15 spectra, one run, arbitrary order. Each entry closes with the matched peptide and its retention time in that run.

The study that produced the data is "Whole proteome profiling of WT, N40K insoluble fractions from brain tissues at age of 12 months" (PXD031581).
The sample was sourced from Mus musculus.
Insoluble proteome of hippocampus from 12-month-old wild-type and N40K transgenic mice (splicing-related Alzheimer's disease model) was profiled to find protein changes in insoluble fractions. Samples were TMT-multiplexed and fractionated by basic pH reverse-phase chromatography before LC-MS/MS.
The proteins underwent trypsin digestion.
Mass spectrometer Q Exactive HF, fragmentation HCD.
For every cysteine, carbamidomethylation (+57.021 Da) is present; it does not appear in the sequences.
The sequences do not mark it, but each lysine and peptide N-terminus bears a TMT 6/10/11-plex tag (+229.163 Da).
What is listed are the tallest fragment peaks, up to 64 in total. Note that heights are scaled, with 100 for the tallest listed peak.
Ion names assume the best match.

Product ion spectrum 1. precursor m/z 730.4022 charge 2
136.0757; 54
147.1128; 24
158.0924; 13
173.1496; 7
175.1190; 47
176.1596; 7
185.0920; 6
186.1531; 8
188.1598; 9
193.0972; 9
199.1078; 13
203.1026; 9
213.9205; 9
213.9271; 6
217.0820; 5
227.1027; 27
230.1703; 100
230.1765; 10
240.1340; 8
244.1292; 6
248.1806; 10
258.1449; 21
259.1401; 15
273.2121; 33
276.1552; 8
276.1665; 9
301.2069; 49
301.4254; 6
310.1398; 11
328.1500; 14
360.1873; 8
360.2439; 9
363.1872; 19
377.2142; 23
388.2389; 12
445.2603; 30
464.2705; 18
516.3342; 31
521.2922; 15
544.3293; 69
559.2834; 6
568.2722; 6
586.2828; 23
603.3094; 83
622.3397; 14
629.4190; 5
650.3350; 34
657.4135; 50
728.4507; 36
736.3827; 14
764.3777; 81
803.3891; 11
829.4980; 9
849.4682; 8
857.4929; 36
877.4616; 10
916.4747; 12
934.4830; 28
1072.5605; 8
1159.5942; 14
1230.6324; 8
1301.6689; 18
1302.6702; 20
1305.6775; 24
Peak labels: 175.1190 [y1+ +R] | 276.1665 [y2+ +T] | 377.2142 [y3+ +T] | 603.3094 [y5+ +PE] | 803.3891 [y7+ +AE] | 916.4747 [y8+ +I] | 1072.5605 [y10+ +GV] | 1159.5942 [y11+ +S] | 301.2069 [b1+ +A] | 388.2389 [b2+ +S] | 445.2603 [b3+ +G] | 544.3293 [b4+ +V] | 657.4135 [b5+ +I] | 728.4507 [b6+ +A] | 857.4929 [b7+ +E] | 158.0924 [y1-NH3+] | 259.1401 [y2-NH3+] | 360.1873 [y3-NH3+] | 586.2828 [y5-NH3+] | 273.2121 [a1+] | 360.2439 [a2+] | 516.3342 [a4+] | 629.4190 [a5+] | 829.4980 [a7+] | 185.0920 [int. TT-H2O] | 199.1078 [int. EP-CO] | 203.1026 [int. TT] | 227.1027 [int. EP] | 244.1292 [int. SGV] | 310.1398 [int. PET-H2O] | 328.1500 [int. PET] | 230.1703 [intact tag]
First choice: ASGVIAEPETTR
Estimated confidence: very strong
Runners-up: none found
RT (min): 30.6

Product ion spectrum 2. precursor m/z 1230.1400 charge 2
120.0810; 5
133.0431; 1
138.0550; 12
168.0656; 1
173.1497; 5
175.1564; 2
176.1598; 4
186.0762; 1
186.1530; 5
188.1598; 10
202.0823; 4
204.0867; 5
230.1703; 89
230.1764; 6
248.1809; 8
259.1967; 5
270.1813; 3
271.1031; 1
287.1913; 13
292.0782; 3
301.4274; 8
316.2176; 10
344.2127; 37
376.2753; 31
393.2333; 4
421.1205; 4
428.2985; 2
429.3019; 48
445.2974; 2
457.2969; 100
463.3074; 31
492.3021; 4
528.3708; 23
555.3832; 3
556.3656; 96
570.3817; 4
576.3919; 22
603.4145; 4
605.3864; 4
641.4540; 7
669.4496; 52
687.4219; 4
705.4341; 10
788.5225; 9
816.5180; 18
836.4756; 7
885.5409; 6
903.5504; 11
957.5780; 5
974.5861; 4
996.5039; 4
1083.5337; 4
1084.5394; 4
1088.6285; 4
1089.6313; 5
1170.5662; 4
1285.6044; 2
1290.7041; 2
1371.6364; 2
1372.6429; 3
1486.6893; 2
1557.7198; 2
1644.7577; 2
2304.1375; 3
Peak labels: 376.2753 [y1+ +K] | 463.3074 [y2+ +S] | 576.3919 [y3+ +L] | 705.4341 [y4+ +E] | 836.4756 [y5+ +M] | 996.5039 [y6+ +C] | 1083.5337 [y7+ +S] | 1170.5662 [y8+ +S] | 1371.6364 [y10+ +SN] | 287.1913 [b1+ +G] | 344.2127 [b2+ +G] | 457.2969 [b3+ +L] | 556.3656 [b4+ +V] | 669.4496 [b5+ +L] | 816.5180 [b6+ +F] | 903.5504 [b7+ +S] | 974.5861 [b8+ +A] | 1088.6285 [b9+ +N] | 445.2974 [y2-H2O+] | 687.4219 [y4-H2O+] | 885.5409 [b7-H2O+] | 259.1967 [a1+] | 316.2176 [a2+] | 429.3019 [a3+] | 528.3708 [a4+] | 641.4540 [a5+] | 788.5225 [a6+] | 202.0823 [int. NS] | 270.1813 [int. GLV] | 292.0782 [int. CM] | 421.1205 [int. CME] | 120.0810 [F immonium] | 133.0431 [C(cam) immonium] | 230.1703 [intact tag] | 1084.5394 [y7+ M+1] | 1089.6313 [b9+ M+1]
First choice: GGLVLFSANSNSSCMELSK
Estimated confidence: very strong
Runners-up: none found
RT (min): 90.2

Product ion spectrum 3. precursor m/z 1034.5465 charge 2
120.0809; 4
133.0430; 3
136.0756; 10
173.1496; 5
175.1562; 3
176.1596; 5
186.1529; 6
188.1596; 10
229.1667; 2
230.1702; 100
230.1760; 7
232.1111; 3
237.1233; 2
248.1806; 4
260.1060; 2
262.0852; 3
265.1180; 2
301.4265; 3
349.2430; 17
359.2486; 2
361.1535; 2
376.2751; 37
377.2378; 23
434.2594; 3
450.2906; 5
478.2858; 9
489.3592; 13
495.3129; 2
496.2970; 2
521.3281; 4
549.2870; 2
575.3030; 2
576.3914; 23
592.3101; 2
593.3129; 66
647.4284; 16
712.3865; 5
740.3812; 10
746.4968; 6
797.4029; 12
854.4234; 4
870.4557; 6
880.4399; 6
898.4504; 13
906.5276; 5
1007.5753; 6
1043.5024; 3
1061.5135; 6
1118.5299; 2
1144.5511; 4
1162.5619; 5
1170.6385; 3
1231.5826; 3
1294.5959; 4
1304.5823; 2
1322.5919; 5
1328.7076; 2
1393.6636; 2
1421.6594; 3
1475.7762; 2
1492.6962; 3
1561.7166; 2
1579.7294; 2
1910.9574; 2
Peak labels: 376.2751 [y1+ +K] | 489.3592 [y2+ +L] | 576.3914 [y3+ +S] | 647.4284 [y4+ +A] | 746.4968 [y5+ +V] | 906.5276 [y6+ +C] | 1007.5753 [y7+ +T] | 1170.6385 [y8+ +Y] | 1328.7076 [y10+ +GT] | 1475.7762 [y11+ +F] | 377.2378 [b1+ +F] | 478.2858 [b2+ +T] | 593.3129 [b3+ +D] | 740.3812 [b4+ +F] | 797.4029 [b5+ +G] | 898.4504 [b6+ +T] | 1061.5135 [b7+ +Y] | 1162.5619 [b8+ +T] | 1322.5919 [b9+ +C] | 1421.6594 [b10+ +V] | 1492.6962 [b11+ +A] | 1579.7294 [b12+ +S] | 359.2486 [y1-NH3+] | 575.3030 [b3-H2O+] | 880.4399 [b6-H2O+] | 1043.5024 [b7-H2O+] | 1144.5511 [b8-H2O+] | 1304.5823 [b9-H2O+] | 1561.7166 [b12-H2O+] | 349.2430 [a1+] | 450.2906 [a2+] | 712.3865 [a4+] | 870.4557 [a6+] | 1294.5959 [a9+] | 1393.6636 [a10+] | 232.1111 [int. CV-CO] | 237.1233 [int. TY-CO] | 260.1060 [int. CV] | 262.0852 [int. TC] | 265.1180 [int. TY] | 361.1535 [int. TCV] | 120.0809 [F immonium] | 133.0430 [C(cam) immonium] | 136.0756 [Y immonium] | 230.1702 [intact tag]
First choice: FTDFGTYTCVASLK
Estimated confidence: very strong
Runners-up: none found
RT (min): 91.3

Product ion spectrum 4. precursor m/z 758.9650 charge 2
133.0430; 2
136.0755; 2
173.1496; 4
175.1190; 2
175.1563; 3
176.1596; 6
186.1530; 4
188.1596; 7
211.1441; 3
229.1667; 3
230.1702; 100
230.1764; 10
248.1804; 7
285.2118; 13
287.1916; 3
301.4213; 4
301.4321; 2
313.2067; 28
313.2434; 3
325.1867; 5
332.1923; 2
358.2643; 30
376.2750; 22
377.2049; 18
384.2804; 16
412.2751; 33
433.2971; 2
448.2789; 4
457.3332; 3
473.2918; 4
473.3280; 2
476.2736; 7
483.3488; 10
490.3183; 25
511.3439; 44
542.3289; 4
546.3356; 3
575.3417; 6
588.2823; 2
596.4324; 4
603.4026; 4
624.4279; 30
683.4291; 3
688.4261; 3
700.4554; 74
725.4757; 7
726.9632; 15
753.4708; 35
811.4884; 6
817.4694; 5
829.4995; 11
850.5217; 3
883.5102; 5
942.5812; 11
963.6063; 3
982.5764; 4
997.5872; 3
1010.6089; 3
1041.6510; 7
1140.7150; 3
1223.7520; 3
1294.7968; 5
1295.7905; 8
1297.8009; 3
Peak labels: 376.2750 [y1+ +K] | 490.3183 [y2+ +N] | 603.4026 [y3+ +L] | 700.4554 [y4+ +P] | 829.4995 [y5+ +E] | 942.5812 [y6+ +L] | 1041.6510 [y7+ +V] | 1140.7150 [y8+ +V] | 377.2049 [b1+ +M[Oxidation]] | 476.2736 [b2+ +V] | 575.3417 [b3+ +V] | 688.4261 [b4+ +L] | 817.4694 [b5+ +E] | 358.2643 [y1-H2O+] | 473.2918 [y2-NH3+] | 683.4291 [y4-NH3+] | 811.4884 [y5-H2O+] | 412.2751 [b2-CH4SO+] | 511.3439 [b3-CH4SO+] | 624.4279 [b4-CH4SO+] | 753.4708 [b5-CH4SO+] | 850.5217 [b6-CH4SO+] | 963.6063 [b7-CH4SO+] | 448.2789 [a2+] | 726.9632 [parent-CH4SO++] | 325.1867 [int. PLN] | 230.1702 [intact tag]
First choice: M[Oxidation]VVLEPLNK
Estimated confidence: very strong
Runners-up: none found
RT (min): 68.1

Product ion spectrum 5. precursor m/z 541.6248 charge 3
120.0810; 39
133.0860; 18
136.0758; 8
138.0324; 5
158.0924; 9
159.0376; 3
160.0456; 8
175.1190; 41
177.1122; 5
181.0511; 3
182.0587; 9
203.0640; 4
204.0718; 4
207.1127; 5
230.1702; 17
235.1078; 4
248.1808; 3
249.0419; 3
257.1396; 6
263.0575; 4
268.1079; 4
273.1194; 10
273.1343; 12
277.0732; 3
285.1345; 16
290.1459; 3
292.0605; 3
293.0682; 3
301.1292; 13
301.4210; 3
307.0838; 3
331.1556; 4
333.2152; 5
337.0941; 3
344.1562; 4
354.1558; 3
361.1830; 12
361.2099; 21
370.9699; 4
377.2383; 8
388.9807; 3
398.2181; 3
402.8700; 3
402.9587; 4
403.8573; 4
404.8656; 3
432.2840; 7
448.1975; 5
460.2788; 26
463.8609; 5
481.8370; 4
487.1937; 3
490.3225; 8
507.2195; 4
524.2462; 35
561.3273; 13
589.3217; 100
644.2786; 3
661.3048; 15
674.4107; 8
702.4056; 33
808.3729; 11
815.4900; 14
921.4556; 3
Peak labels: 175.1190 [y1+ +R] | 290.1459 [y2+ +D] | 361.1830 [y3+ +A] | 524.2462 [y4+ +Y] | 661.3048 [y5+ +H] | 331.1556 [y5++] | 808.3729 [y6+ +F] | 921.4556 [y7+ +L] | 361.2099 [b1+ +M] | 460.2788 [b2+ +V] | 589.3217 [b3+ +E] | 702.4056 [b4+ +I] | 815.4900 [b5+ +L] | 158.0924 [y1-NH3+] | 273.1194 [y2-NH3+] | 344.1562 [y3-NH3+] | 507.2195 [y4-NH3+] | 644.2786 [y5-NH3+] | 333.2152 [a1+] | 432.2840 [a2+] | 561.3273 [a3+] | 674.4107 [a4+] | 207.1127 [int. YA-CO] | 235.1078 [int. YA] | 257.1396 [int. FH-CO] | 273.1343 [int. HY-CO] | 285.1345 [int. FH] | 301.1292 [int. HY] | 398.2181 [int. LFH] | 448.1975 [int. FHY] | 487.1937 [int. HYAD] | 120.0810 [F immonium] | 136.0758 [Y immonium] | 230.1702 [intact tag]
First choice: MVEILFHYADR
Estimated confidence: very strong
Runners-up: none found
RT (min): 91.5

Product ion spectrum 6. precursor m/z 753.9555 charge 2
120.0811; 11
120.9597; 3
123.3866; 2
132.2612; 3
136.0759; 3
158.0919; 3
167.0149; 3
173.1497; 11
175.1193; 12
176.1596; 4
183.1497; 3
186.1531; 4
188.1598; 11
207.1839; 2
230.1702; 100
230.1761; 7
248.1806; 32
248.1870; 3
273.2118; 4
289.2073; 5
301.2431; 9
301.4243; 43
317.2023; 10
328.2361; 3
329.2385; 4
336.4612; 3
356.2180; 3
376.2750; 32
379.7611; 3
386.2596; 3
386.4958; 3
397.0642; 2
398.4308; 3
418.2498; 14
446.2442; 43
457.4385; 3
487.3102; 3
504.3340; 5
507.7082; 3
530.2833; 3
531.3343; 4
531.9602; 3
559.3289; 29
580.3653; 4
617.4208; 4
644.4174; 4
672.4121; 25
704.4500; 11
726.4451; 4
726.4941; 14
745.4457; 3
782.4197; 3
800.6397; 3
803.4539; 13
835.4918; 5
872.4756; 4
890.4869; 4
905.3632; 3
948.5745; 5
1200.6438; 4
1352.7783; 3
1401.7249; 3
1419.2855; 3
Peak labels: 376.2750 [y1+ +K] | 504.3340 [y2+ +Q] | 617.4208 [y3+ +L] | 704.4500 [y4+ +S] | 835.4918 [y5+ +M] | 418.2498 [y5++] | 948.5745 [y6+ +L] | 531.3343 [y7++ +I] | 317.2023 [b1+ +S] | 446.2442 [b2+ +E] | 559.3289 [b3+ +I] | 672.4121 [b4+ +L] | 803.4539 [b5+ +M] | 890.4869 [b6+ +S] | 487.3102 [y2-NH3+] | 872.4756 [b6-H2O+] | 289.2073 [a1+] | 644.4174 [a4+] | 745.4457 [parent-NH3++] | 356.2180 [int. EIL] | 230.1702 [intact tag]
First choice: SEILMSLQK
Estimated confidence: very strong
Runners-up: none found
RT (min): 81.7

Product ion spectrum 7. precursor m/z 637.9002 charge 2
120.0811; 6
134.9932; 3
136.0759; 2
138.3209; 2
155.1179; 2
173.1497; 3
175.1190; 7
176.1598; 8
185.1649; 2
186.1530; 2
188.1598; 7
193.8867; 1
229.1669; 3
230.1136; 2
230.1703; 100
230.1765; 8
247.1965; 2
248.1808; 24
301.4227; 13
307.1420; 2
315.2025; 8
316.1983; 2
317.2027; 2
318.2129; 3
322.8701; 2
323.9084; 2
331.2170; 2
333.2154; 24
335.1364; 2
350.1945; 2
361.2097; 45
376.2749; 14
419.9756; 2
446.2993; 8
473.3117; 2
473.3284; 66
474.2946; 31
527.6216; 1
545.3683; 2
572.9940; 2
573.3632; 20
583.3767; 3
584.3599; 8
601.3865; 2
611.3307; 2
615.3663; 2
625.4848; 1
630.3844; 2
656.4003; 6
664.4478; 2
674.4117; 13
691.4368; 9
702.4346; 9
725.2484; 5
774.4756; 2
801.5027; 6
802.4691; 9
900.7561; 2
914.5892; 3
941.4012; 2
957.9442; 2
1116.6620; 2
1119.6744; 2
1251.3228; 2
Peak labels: 376.2749 [y1+ +K] | 473.3284 [y2+ +P] | 601.3865 [y3+ +Q] | 702.4346 [y4+ +T] | 801.5027 [y5+ +V] | 914.5892 [y6+ +I] | 361.2097 [b1+ +M] | 474.2946 [b2+ +I] | 573.3632 [b3+ +V] | 674.4117 [b4+ +T] | 802.4691 [b5+ +Q] | 583.3767 [y3-H2O+] | 584.3599 [y3-NH3+] | 656.4003 [b4-H2O+] | 333.2154 [a1+] | 446.2993 [a2+] | 545.3683 [a3+] | 774.4756 [a5+] | 230.1136 [int. TQ] | 230.1703 [intact tag]
First choice: MIVTQPK
Estimated confidence: very strong
Runners-up: none found
RT (min): 42.7

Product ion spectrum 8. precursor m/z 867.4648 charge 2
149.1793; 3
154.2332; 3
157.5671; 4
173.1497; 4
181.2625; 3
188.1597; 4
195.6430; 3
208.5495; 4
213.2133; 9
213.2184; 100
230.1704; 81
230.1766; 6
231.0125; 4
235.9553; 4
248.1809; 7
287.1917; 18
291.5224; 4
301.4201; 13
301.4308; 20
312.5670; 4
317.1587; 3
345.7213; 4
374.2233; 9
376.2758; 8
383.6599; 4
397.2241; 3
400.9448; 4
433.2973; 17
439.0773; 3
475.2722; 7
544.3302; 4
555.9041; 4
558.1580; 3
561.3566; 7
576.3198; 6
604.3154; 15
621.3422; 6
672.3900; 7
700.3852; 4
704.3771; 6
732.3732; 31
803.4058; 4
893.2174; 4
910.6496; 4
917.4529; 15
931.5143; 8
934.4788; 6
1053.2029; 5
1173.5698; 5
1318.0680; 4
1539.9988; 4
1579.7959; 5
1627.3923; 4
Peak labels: 376.2758 [y1+ +K] | 433.2973 [y2+ +G] | 561.3566 [y3+ +Q] | 931.5143 [y6+ +NQQ] | 287.1917 [b1+ +G] | 374.2233 [b2+ +S] | 475.2722 [b3+ +T] | 604.3154 [b4+ +E] | 732.3732 [b5+ +Q] | 803.4058 [b6+ +A] | 917.4529 [b7+ +N] | 1173.5698 [b9+ +QQ] | 544.3302 [y3-NH3+] | 672.3900 [y4-NH3+] | 576.3198 [a4+] | 704.3771 [a5+] | 230.1704 [intact tag]
First choice: GSTEQANQQQGK
Estimated confidence: very strong
Runners-up: none found
RT (min): 17.2

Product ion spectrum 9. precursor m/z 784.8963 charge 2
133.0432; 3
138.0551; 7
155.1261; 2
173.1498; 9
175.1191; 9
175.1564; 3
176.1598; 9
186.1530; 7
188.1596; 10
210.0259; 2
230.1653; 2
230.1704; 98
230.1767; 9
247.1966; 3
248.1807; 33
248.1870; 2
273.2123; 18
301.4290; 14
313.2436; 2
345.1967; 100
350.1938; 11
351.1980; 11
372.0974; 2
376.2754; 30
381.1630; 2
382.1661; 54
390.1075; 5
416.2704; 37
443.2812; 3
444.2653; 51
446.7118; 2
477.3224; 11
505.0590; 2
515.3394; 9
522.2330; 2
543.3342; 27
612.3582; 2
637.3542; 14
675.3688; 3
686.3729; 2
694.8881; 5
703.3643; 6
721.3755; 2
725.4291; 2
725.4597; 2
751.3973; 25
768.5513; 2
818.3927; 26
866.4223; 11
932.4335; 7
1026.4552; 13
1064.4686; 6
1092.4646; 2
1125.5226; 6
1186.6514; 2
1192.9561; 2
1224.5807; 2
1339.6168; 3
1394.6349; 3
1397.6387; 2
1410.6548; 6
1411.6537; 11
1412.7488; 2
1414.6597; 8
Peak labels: 376.2754 [y1+ +K] | 477.3224 [y2+ +T] | 637.3542 [y3+ +C] | 751.3973 [y4+ +N] | 866.4223 [y5+ +D] | 1026.4552 [y6+ +C] | 1125.5226 [y7+ +V] | 1224.5807 [y8+ +V] | 345.1967 [b1+ +D] | 444.2653 [b2+ +V] | 543.3342 [b3+ +V] | 703.3643 [b4+ +C] | 818.3927 [b5+ +D] | 932.4335 [b6+ +N] | 1092.4646 [b7+ +C] | 416.2704 [a2+] | 515.3394 [a3+] | 675.3688 [a4+] | 1064.4686 [a7+] | 390.1075 [int. CDN] | 133.0432 [C(cam) immonium] | 230.1704 [intact tag]
First choice: DVVCDNCTK
Estimated confidence: very strong
Runners-up: none found
RT (min): 27.3

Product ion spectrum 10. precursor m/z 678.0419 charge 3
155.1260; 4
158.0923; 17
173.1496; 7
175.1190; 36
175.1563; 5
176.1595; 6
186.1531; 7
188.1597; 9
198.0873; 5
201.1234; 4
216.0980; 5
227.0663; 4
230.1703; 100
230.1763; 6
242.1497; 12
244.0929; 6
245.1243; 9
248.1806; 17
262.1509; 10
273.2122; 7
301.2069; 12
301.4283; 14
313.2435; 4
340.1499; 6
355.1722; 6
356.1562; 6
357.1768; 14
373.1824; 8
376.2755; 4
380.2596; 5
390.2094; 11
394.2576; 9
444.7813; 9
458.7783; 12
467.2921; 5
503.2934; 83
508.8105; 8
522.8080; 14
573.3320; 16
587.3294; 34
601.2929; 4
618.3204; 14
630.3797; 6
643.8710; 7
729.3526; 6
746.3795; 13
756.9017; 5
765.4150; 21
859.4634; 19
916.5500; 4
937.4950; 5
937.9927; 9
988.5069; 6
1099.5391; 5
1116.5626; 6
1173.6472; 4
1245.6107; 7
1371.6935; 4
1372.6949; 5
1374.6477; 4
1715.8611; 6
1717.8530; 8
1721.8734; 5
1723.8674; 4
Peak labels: 175.1190 [y1+ +R] | 262.1509 [y2+ +S] | 390.2094 [y3+ +Q] | 503.2934 [y4+ +I] | 618.3204 [y5+ +D] | 746.3795 [y6+ +Q] | 859.4634 [y7+ +L] | 988.5069 [y8+ +E] | 1116.5626 [y9+ +Q] | 1245.6107 [y10+ +E] | 1374.6477 [y11+ +E] | 301.2069 [b1+ +A] | 394.2576 [b3++ +KE] | 916.5500 [b4+ +E] | 458.7783 [b4++] | 522.8080 [b5++ +Q] | 1173.6472 [b6+ +E] | 587.3294 [b6++] | 643.8710 [b7++ +L] | 765.4150 [b9++ +QD] | 158.0923 [y1-NH3+] | 245.1243 [y2-NH3+] | 373.1824 [y3-NH3+] | 601.2929 [y5-NH3+] | 729.3526 [y6-NH3+] | 1099.5391 [y9-NH3+] | 756.9017 [b9-NH3++] | 273.2122 [a1+] | 198.0873 [int. QS-H2O] | 216.0980 [int. QS] | 242.1497 [int. LQ] | 244.0929 [int. QD] | 357.1768 [int. LQD] | 230.1703 [intact tag]
First choice: AKEEQELQDIQSR
Estimated confidence: very strong
Runners-up: none found
RT (min): 38.6

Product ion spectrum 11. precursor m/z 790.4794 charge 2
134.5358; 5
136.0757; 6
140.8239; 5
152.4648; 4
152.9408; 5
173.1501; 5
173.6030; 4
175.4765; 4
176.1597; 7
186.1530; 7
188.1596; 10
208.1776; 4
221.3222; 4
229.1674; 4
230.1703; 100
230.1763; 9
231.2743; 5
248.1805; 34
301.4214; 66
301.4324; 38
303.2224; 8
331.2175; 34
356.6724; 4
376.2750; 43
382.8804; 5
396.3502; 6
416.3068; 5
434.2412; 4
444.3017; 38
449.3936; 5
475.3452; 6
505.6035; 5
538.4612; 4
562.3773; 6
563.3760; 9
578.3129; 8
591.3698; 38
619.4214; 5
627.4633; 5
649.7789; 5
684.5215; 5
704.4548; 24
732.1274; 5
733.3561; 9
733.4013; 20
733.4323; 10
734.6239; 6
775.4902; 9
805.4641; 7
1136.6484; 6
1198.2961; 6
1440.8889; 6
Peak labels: 376.2750 [y1+ +K] | 475.3452 [y2+ +V] | 562.3773 [y3+ +S] | 805.4641 [y5+ +EN] | 1136.6484 [y8+ +FLA] | 331.2175 [b1+ +T] | 444.3017 [b2+ +L] | 591.3698 [b3+ +F] | 704.4548 [b4+ +L] | 775.4902 [b5+ +A] | 303.2224 [a1+] | 416.3068 [a2+] | 563.3760 [a3+] | 230.1703 [intact tag]
First choice: TLFLAENSVK
Estimated confidence: very strong
Runners-up: none found
RT (min): 76.4

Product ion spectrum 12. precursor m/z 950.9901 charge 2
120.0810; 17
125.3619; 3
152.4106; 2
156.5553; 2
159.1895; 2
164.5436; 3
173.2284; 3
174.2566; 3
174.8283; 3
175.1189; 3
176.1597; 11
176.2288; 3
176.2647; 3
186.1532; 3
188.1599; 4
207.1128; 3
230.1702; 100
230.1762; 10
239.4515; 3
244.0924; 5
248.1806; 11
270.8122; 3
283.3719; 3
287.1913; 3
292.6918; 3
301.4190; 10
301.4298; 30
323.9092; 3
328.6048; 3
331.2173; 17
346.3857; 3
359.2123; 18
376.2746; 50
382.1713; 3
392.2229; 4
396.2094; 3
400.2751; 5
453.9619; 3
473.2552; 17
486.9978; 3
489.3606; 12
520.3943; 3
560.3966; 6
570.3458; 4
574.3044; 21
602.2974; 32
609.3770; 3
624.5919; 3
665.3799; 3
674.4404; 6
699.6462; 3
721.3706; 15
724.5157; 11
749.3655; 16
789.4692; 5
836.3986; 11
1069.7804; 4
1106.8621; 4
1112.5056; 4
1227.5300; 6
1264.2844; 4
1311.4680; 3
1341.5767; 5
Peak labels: 376.2746 [y1+ +K] | 489.3606 [y2+ +I] | 560.3966 [y3+ +A] | 674.4404 [y4+ +N] | 789.4692 [y5+ +D] | 359.2123 [b1+ +E] | 473.2552 [b2+ +N] | 602.2974 [b3+ +E] | 749.3655 [b4+ +F] | 836.3986 [b5+ +S] | 1112.5056 [b7+ +FE] | 1227.5300 [b8+ +D] | 1341.5767 [b9+ +N] | 331.2173 [a1+] | 574.3044 [a3+] | 721.3706 [a4+] | 244.0924 [int. NE] | 120.0810 [F immonium] | 230.1702 [intact tag]
First choice: ENEFSFEDNAIK
Estimated confidence: very strong
Runners-up: none found
RT (min): 69.3

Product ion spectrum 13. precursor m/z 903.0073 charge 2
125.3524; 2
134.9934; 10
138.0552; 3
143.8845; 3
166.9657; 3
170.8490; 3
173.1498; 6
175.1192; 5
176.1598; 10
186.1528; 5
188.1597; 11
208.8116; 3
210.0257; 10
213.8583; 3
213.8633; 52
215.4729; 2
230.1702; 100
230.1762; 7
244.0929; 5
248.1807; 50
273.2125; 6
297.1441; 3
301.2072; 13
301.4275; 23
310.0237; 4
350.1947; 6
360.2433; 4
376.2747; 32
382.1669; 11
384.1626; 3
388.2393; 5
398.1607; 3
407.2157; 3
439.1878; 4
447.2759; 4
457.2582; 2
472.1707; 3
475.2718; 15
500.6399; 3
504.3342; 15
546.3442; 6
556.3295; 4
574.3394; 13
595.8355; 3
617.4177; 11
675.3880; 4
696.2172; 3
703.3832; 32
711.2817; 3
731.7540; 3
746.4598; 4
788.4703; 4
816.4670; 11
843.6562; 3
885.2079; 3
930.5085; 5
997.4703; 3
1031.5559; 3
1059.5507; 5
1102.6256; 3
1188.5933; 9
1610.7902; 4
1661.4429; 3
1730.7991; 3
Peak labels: 376.2747 [y1+ +K] | 504.3342 [y2+ +Q] | 617.4177 [y3+ +I] | 746.4598 [y4+ +E] | 1102.6256 [y7+ +INE] | 301.2072 [b1+ +A] | 388.2393 [b2+ +S] | 475.2718 [b3+ +S] | 574.3394 [b4+ +V] | 703.3832 [b5+ +E] | 816.4670 [b6+ +I] | 930.5085 [b7+ +N] | 1059.5507 [b8+ +E] | 1188.5933 [b9+ +E] | 457.2582 [b3-H2O+] | 556.3295 [b4-H2O+] | 273.2125 [a1+] | 360.2433 [a2+] | 447.2759 [a3+] | 546.3442 [a4+] | 675.3880 [a5+] | 788.4703 [a6+] | 1031.5559 [a8+] | 230.1702 [intact tag]
First choice: ASSVEINEEIQK
Estimated confidence: very strong
Runners-up: none found
RT (min): 50.4

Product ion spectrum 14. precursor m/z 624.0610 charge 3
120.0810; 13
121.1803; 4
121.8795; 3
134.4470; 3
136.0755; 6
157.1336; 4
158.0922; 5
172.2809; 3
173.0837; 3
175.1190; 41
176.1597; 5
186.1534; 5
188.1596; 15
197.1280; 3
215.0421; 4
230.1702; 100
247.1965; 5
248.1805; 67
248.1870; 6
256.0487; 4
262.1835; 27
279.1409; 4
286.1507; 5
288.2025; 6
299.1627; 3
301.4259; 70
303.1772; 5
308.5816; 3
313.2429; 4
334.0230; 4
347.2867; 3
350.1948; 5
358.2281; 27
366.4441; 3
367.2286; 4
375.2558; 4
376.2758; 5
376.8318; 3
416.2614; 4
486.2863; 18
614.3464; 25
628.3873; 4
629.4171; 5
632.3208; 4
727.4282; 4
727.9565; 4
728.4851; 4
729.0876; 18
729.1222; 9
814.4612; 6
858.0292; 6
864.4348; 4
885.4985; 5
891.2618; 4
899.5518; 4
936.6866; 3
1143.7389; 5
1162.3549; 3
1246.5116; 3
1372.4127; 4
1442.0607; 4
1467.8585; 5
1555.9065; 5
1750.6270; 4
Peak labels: 175.1190 [y1+ +R] | 303.1772 [y2+ +Q] | 416.2614 [y3+ +L] | 1143.7389 [y8+] | 358.2281 [b1+ +Q] | 486.2863 [b2+ +Q] | 614.3464 [b3+ +Q] | 727.4282 [b4+ +L] | 814.4612 [b5+ +S] | 885.4985 [b6+ +A] | 727.9565 [b9++ +LKV] | 158.0922 [y1-NH3+] | 286.1507 [y2-NH3+] | 629.4171 [int. SALK] | 230.1702 [intact tag]
First choice: QQQLSALKVLQR
Estimated confidence: very strong
Runners-up: none found
RT (min): 63.3

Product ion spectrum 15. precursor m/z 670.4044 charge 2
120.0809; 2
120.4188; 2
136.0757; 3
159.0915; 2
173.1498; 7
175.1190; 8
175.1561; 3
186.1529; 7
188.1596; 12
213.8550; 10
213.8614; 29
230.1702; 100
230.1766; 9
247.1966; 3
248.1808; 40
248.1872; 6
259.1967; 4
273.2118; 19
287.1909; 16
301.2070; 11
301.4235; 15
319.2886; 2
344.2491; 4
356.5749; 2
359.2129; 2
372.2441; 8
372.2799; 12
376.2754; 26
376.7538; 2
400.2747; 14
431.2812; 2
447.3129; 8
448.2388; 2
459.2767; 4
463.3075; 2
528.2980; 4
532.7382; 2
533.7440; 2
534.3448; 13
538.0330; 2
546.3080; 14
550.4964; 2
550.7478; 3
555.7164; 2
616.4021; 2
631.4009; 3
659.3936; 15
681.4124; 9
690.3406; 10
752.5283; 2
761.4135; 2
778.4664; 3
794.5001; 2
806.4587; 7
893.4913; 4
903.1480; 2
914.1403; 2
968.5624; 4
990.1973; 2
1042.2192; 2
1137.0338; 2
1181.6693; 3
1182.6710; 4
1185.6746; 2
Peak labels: 376.2754 [y1+ +K] | 447.3129 [y2+ +A] | 534.3448 [y3+ +S] | 681.4124 [y4+ +F] | 794.5001 [y5+ +L] | 968.5624 [y7+ +SS] | 301.2070 [b1+ +A] | 372.2441 [b2+ +A] | 459.2767 [b3+ +S] | 546.3080 [b4+ +S] | 659.3936 [b5+ +L] | 806.4587 [b6+ +F] | 893.4913 [b7+ +S] | 528.2980 [b4-H2O+] | 273.2118 [a1+] | 344.2491 [a2+] | 431.2812 [a3+] | 631.4009 [a5+] | 778.4664 [a6+] | 120.0809 [F immonium] | 230.1702 [intact tag]
First choice: AASSLFSAK
Estimated confidence: very strong
Runners-up: none found
RT (min): 54.1